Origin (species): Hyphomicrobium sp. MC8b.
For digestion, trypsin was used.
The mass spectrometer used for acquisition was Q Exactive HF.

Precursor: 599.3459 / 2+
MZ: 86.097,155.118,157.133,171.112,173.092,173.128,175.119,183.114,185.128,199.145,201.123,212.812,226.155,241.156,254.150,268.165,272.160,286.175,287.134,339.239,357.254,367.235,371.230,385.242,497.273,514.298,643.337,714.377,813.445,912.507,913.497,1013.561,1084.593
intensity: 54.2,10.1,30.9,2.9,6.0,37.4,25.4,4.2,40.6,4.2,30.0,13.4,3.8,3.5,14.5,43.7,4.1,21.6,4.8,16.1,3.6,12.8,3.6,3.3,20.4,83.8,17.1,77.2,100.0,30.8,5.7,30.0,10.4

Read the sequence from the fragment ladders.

Given a precursor m/z of 599.3459 and a charge of 2+, the neutral mass equals 1196.677 Da.

y ions: C-terminus first, starting mass water plus a proton (19.018):
y1 175.119: +156.101 = R
y? 514.298: +339.179 = an unresolved gap
y? 643.337: +129.039 = E
y? 714.377: +71.040 = A
y? 813.445: +99.068 = V
y? 912.507: +99.062 = V
y? 1013.561: +101.054 = T
y? 1084.593: +71.032 = A
Going from the last y ion to the whole peptide (MH+): 113.09 = L/I

b ladder (N-terminus first), start = proton (1.007):
b2 185.128: +184.121 = tentatively A + L/I, order unknown
b3 286.175: +101.047 = T
b4 385.242: +99.067 = V

These steps get as far as LATVVAE{339.179}R, leaving the gaps open. L is written for L/I.

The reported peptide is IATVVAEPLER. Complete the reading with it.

PLE weighs 339.179, for the gap of 339.179.
Its calculated mass is 1196.676 Da, and the precursor gives 1196.677.

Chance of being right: 99%
Peak identities: 86.097 L/I immonium; 157.133 a2; 171.112 int. VA; 173.092 int. AT; 173.128 int. TV-CO; 175.119 y1; 183.114 int. TV-H2O; 185.128 b2; 199.145 int. VV; 201.123 int. TV; 254.150 int. ATV-H2O; 268.165 b3-H2O; 272.160 int. ATV; 286.175 b3; 287.134 y2-NH3; 367.235 b4-H2O; 371.230 int. ATVV; 385.242 b4; 497.273 y4-NH3; 514.298 y4; 643.337 y5; 714.377 y6; 813.445 y7; 912.507 y8; 1013.561 y9; 1084.593 y10